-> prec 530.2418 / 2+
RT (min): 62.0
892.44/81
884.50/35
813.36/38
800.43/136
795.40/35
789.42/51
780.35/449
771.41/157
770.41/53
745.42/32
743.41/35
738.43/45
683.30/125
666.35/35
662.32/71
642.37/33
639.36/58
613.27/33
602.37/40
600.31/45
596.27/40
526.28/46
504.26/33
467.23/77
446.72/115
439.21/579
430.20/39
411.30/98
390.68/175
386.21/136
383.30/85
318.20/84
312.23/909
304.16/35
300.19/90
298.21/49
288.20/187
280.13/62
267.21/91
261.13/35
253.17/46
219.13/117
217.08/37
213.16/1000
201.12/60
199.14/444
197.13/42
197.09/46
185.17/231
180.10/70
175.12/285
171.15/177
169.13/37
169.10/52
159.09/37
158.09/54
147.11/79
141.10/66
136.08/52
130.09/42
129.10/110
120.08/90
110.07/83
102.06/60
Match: [-17.0265]-QAPPSEYER [99%]
Mods: cyclisation to pyroglutamate on the N-terminus; Error: +2.0 ppm; Share of listed intensity explained: 26%; Protein's organism: Homo sapiens; Order not fixed by the main ion series: Q1-A2
Fragment matches: 175.12 (y1), 304.16 (y2), 467.23 (y3), 596.27 (y4), 683.30 (y5), 780.35 (y6), 390.68 (y6++), 439.21 (y7++), 280.13 (b3), 158.09 (y1-NH3), 430.20 (y7-H2O++), 102.06 (immonium E), 136.08 (immonium Y)

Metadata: Origin (species): Homo sapiens. Left ventricular myocardial biopsies from patients with aortic valve stenosis, mitral valve regurgitation and healthy donor hearts were profiled by label-free proteomics to find disease- and sex-specific protein changes. Individual samples were measured on an Orbitrap Fusion, and a pooled reference peptide mix from all groups was measured on a Q Exactive HF-X. Conditions of this sample: run type: pooled QC; method: Q Exactive HF-X, label-free data-dependent acquisition, unfractionated. Proteins were subjected to digestion with trypsin. Fragmentation: HCD.